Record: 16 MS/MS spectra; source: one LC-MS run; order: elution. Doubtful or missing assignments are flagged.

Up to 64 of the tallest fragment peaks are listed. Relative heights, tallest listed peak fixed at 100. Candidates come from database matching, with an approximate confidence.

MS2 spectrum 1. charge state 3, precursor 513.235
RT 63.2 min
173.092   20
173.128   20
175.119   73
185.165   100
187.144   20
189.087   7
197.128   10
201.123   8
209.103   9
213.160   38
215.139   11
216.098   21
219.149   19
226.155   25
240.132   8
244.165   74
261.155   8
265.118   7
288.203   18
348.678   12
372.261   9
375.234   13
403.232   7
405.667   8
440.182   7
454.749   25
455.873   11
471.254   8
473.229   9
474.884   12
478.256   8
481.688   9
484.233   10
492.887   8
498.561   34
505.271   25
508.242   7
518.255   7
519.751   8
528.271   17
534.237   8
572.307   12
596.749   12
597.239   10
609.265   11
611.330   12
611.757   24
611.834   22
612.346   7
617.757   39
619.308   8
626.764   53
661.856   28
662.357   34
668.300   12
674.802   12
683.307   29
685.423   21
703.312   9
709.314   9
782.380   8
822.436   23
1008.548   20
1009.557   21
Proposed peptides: {"ATLGEVSNSEHSLR with a calcium ion in place of two protons (+37.947 Da) (unlocalised)": 0.40, "something else": 0.60}
Fragment assignments:
- 175.119: y_1
- 288.203: y_2
- 375.234: y_3
- 626.764: y_11^2+
- 683.307: y_12^2+
- 455.873: y_12^3+
- 173.092: b_2
- 617.757: y_11-18^2+

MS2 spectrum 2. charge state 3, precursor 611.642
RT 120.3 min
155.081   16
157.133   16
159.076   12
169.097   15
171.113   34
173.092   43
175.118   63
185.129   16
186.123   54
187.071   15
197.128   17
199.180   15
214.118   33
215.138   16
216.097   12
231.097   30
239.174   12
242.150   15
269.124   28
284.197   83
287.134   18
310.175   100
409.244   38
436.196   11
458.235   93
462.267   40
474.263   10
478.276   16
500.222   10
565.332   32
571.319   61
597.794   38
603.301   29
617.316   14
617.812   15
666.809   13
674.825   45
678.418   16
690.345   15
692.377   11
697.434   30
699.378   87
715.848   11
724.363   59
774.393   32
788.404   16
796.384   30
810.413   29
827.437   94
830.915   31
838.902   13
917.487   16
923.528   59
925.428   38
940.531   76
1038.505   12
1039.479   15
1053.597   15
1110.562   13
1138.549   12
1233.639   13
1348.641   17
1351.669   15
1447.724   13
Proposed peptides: not identified

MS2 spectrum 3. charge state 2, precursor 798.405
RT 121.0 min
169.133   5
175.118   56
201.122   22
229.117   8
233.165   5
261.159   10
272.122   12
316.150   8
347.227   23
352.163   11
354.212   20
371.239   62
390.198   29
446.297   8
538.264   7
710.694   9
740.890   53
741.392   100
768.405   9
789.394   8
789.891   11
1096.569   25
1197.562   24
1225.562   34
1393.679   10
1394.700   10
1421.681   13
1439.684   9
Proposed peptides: unknown

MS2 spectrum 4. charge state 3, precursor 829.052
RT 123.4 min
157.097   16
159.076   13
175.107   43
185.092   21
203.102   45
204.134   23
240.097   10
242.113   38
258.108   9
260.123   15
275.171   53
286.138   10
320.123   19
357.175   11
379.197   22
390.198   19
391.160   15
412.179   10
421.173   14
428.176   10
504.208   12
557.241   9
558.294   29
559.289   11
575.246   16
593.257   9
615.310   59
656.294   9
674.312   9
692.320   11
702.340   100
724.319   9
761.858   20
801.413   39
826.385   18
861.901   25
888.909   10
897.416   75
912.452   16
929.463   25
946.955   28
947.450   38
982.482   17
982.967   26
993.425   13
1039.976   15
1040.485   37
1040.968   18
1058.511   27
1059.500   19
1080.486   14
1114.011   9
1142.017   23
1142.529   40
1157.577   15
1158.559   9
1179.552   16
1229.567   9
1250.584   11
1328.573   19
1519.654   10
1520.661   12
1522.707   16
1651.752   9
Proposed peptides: no confident match

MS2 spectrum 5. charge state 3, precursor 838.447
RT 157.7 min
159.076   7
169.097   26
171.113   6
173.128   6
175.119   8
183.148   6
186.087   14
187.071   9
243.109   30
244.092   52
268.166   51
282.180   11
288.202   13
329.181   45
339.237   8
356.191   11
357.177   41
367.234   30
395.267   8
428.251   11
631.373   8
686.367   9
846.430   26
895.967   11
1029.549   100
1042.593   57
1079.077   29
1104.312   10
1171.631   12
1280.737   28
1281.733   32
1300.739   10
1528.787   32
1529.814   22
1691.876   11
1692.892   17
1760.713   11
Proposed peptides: {"N[Deamidated]AGLVPAVVYGGDKEPQSVTLELR": 0.75, "NAGLVPAVVYGGDKEPQSVTLELR with an M+1 precursor": 0.05, "something else": 0.20}
Organism: Pseudomonas aeruginosa
Fragment assignments (top candidate):
- 175.119: y_1
- 288.202: y_2
- 631.373: y_5
- 1042.593: y_9
- 1171.631: y_10
- 1528.787: y_14
- 1691.876: y_15
- 846.430: y_15^2+
- 895.967: y_16^2+
- 1029.549: y_19^2+
- 1079.077: y_20^2+
- 187.071: b_2
- 244.092: b_3
- 357.177: b_4
- 1281.733: y_11-18
- 159.076: a_2
- 329.181: a_4
- 169.097: internal PA
- 171.113: internal GL
- 268.166: internal VPA
- 367.234: internal GLVP
- 1692.892: y_15 13C

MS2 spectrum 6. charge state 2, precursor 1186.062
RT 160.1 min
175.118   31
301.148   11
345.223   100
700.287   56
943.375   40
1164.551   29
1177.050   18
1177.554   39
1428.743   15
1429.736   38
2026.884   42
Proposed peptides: {"ATQVYDQDTWLPQETLDAVR + a sodium ion in place of a proton (+21.982 Da) (site open)": 0.40, "something else": 0.60}
Fragment assignments:
- 175.118: y_1
- 345.223: y_3
- 1428.743: y_12
- 301.148: b_3
- 700.287: b_6
- 943.375: b_8
- 2026.884: b_17
- 1177.050: precursor-18^2+
- 1177.554: precursor-17^2+

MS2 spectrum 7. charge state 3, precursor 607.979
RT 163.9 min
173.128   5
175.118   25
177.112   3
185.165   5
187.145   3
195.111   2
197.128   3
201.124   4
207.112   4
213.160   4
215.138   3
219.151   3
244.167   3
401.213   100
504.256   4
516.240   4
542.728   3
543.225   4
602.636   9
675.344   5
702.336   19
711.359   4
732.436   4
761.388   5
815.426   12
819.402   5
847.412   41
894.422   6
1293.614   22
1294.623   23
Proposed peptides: {"KGDELETVILSVDPER with a sodium ion in place of a proton (+21.982 Da); the site is not settled": 0.90}
Organism: Pseudomonas aeruginosa
Fragment assignments:
- 175.118: y_1
- 401.213: y_3
- 516.240: y_4
- 702.336: y_6
- 815.426: y_7
- 761.388: y_13^2+
- 847.412: y_15^2+
- 894.422: b_8
- 504.256: b_9^2+
- 711.359: b_13^2+
- 173.128: internal TV-28
- 185.165: internal VI-28
- 201.124: internal TV
- 213.160: internal VI

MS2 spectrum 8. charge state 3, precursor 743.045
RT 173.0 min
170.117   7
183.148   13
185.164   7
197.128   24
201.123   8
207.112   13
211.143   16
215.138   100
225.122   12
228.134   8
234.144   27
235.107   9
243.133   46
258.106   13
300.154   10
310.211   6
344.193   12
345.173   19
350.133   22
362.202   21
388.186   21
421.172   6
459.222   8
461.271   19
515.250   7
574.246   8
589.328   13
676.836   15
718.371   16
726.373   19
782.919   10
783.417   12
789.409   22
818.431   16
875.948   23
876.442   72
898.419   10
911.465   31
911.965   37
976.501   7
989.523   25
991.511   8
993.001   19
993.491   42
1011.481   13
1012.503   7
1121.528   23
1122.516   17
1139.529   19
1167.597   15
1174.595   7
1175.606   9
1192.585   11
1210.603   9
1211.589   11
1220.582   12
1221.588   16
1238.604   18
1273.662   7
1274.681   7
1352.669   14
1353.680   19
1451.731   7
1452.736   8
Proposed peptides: unidentified

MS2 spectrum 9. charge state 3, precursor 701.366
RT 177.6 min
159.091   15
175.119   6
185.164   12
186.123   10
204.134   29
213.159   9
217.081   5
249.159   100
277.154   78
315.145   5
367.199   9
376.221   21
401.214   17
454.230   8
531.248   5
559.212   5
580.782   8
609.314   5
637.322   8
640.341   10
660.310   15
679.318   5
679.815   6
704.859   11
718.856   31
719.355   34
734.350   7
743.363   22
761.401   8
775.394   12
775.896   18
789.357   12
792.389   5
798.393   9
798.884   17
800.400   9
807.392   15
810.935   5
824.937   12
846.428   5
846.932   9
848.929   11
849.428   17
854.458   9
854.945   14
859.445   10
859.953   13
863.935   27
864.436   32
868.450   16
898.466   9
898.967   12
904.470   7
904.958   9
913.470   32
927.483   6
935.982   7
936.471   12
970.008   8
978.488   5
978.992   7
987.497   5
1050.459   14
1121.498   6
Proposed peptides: {"YLVLQGVSPAQLELVSYGK, carrying a calcium ion in place of two protons (+37.947 Da) at an undetermined site": 0.40, "something else": 0.60}
Fragment assignments:
- 204.134: y_2
- 367.199: y_3
- 454.230: y_4
- 743.363: y_14^2+
- 807.392: y_15^2+
- 863.935: y_16^2+
- 913.470: y_17^2+
- 609.314: y_17^3+
- 970.008: y_18^2+
- 277.154: b_2
- 376.221: b_3
- 186.123: y_2-18
- 798.393: y_15-18^2+
- 798.884: y_15-17^2+
- 904.470: y_17-18^2+
- 904.958: y_17-17^2+
- 249.159: a_2
- 185.164: internal LV-28
- 213.159: internal LV
- 864.436: y_16^2+ 13C

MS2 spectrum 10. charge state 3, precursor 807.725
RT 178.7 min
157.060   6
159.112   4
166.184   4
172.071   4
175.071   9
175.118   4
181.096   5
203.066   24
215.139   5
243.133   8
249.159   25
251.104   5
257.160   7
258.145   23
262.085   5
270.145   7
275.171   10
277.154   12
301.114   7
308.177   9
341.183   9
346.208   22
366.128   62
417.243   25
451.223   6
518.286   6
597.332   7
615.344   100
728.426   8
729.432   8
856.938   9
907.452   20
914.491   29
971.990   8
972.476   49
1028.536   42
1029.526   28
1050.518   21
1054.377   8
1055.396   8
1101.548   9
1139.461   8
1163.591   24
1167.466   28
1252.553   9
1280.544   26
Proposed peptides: no peptide assigned

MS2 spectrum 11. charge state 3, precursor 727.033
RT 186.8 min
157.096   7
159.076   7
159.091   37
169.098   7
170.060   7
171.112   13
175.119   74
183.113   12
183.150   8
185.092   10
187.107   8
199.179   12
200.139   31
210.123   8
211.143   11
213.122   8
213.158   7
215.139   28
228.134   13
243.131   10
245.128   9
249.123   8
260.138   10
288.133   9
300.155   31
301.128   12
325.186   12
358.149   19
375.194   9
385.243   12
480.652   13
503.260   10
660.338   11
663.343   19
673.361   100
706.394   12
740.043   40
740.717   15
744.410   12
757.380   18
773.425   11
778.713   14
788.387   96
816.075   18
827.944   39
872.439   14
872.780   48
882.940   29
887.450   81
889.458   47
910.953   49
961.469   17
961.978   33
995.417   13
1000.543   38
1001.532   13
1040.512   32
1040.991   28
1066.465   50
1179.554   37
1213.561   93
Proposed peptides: {"VGTTGDDVDLALLVDGLQAER plus a sodium ion in place of a proton (+21.982 Da), site not determined": 0.90}
Organism: Pseudomonas aeruginosa
Fragment assignments:
- 175.119: y_1
- 375.194: y_3
- 503.260: y_4
- 673.361: y_6
- 788.387: y_7
- 887.450: y_8
- 1000.543: y_9
- 910.953: y_17^2+
- 961.469: y_18^2+
- 1040.512: y_20^2+
- 157.096: b_2
- 995.417: b_10
- 1066.465: b_11
- 1179.554: b_12
- 243.131: y_4-18^2+
- 159.076: internal GT
- 171.112: internal GL
- 213.158: internal LV
- 300.155: internal DLA
- 961.978: y_18^2+ 13C

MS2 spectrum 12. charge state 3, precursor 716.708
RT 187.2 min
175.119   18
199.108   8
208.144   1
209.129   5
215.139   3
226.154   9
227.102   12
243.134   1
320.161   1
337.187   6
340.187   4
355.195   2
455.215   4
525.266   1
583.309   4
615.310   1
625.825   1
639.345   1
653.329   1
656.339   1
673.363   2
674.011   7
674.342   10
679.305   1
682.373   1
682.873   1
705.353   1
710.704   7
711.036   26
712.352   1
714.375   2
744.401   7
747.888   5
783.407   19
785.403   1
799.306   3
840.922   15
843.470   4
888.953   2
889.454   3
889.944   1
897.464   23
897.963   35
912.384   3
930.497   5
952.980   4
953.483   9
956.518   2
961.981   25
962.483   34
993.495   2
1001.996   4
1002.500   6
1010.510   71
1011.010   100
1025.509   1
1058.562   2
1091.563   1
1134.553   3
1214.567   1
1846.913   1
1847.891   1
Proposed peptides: none found

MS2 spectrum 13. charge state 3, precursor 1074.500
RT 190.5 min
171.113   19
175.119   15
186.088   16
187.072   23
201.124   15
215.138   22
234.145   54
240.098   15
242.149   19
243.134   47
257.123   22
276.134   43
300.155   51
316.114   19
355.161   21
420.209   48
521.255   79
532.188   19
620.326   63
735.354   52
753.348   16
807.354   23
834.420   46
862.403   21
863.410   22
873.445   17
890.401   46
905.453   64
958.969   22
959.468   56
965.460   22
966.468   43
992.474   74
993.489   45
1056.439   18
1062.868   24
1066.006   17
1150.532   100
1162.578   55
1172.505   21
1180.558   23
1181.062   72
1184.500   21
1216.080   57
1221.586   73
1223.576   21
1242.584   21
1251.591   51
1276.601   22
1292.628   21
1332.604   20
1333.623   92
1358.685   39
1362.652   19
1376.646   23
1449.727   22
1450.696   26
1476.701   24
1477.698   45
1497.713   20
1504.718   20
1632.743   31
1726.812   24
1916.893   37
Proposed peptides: {"LGEEQYAAGDQITVDLFQAGQMVDVTGESK with a sodium ion in place of a proton (+21.982 Da) (unlocalised)": 0.90}
Organism: Pseudomonas aeruginosa
Fragment assignments:
- 234.145: y_2
- 420.209: y_4
- 521.255: y_5
- 620.326: y_6
- 735.354: y_7
- 834.420: y_8
- 965.460: y_9
- 1150.532: y_11
- 1221.586: y_12
- 1180.558: y_22^2+
- 1216.080: y_23^2+
- 1251.591: y_24^2+
- 171.113: b_2
- 300.155: b_3
- 862.403: b_8
- 1056.439: b_10
- 1184.500: b_11
- 1497.713: b_14
- 1332.604: y_13-17
- 1242.584: y_24-18^2+
- 257.123: internal QAG
- 316.114: internal GEE
- 863.410: b_8 13C

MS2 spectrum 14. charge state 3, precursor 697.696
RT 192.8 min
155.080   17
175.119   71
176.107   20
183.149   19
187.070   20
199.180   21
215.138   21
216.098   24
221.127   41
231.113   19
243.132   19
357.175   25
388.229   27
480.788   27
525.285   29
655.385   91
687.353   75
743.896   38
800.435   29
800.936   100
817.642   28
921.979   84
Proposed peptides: {"FTNELIPDLEELGPLVNR with a sodium ion in place of a proton (+21.982 Da) (unlocalised)": 0.40, "something else": 0.60}
Fragment assignments:
- 175.119: y_1
- 388.229: y_3
- 655.385: y_6
- 687.353: y_12^2+
- 743.896: y_13^2+
- 800.435: y_14^2+
- 921.979: y_16^2+
- 231.113: b_2-18
- 221.127: a_2
- 155.080: internal GP
- 215.138: internal EL-28
- 216.098: internal TN
- 243.132: internal EL
- 357.175: internal NEL

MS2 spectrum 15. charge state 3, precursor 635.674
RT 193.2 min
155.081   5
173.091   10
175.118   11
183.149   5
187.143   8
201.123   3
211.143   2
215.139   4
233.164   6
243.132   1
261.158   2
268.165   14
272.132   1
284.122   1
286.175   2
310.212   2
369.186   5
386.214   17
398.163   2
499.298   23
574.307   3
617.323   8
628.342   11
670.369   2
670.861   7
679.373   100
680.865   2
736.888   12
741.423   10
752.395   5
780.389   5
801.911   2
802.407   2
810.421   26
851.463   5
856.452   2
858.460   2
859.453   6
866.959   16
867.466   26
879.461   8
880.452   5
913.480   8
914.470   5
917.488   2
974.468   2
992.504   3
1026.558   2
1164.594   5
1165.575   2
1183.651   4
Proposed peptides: {"ATLFDPIVLGDLELPNR + a sodium ion in place of a proton (+21.982 Da) (site open)": 0.90}
Organism: Pseudomonas aeruginosa
Fragment assignments:
- 175.118: y_1
- 386.214: y_3
- 499.298: y_4
- 628.342: y_5
- 741.423: y_6
- 856.452: y_7
- 913.480: y_8
- 1026.558: y_9
- 736.888: y_13^2+
- 810.421: y_14^2+
- 866.959: y_15^2+
- 917.488: y_16^2+
- 173.091: b_2
- 286.175: b_3
- 780.389: b_7
- 879.461: b_8
- 1164.594: b_11
- 272.132: y_2-17
- 369.186: y_3-17
- 801.911: y_14-17^2+
- 858.460: y_15-17^2+
- 155.081: b_2-18
- 268.165: b_3-18
- 752.395: a_7
- 851.463: a_8
- 183.149: internal PI-28
- 187.143: internal TL-28
- 211.143: internal PI
- 215.139: internal TL
- 233.164: internal LF-28
- 243.132: internal LE
- 261.158: internal LF
- 310.212: internal PIV
- 802.407: y_14-17^2+ 13C
- 867.466: y_15^2+ 13C

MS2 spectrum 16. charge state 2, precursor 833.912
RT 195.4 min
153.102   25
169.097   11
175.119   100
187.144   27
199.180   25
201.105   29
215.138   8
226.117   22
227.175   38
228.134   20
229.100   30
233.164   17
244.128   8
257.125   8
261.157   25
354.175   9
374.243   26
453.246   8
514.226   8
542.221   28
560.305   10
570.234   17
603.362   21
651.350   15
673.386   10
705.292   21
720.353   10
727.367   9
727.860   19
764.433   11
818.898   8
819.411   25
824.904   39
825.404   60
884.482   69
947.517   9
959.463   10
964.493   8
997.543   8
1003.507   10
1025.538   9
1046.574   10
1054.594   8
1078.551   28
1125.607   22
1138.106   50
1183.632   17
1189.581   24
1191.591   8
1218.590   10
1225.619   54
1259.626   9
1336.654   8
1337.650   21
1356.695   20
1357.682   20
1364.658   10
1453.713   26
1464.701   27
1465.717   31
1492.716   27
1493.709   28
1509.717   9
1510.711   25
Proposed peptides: {"VGSFEQALISYFQR plus a sodium ion in place of a proton (+21.982 Da), site not determined": 0.35, "something else": 0.65}
Fragment assignments:
- 175.119: y_1
- 997.543: y_8
- 1125.607: y_9
- 1510.711: y_12
- 244.128: b_3
- 542.221: b_5
- 1364.658: b_12
- 1492.716: b_13
- 1493.709: y_12-17
- 226.117: b_3-18
- 514.226: a_5
- 1336.654: a_12
- 824.904: precursor-18^2+
- 825.404: precursor-17^2+

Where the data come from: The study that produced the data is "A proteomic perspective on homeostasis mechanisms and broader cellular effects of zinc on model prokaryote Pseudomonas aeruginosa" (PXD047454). Species: Pseudomonas aeruginosa PAO1. Experimental condition: material: cells; medium: M9 minimal medium; time: 16 h (mid-log phase). Enzyme used for proteolysis: trypsin. Mass spectrometer: Q Exactive.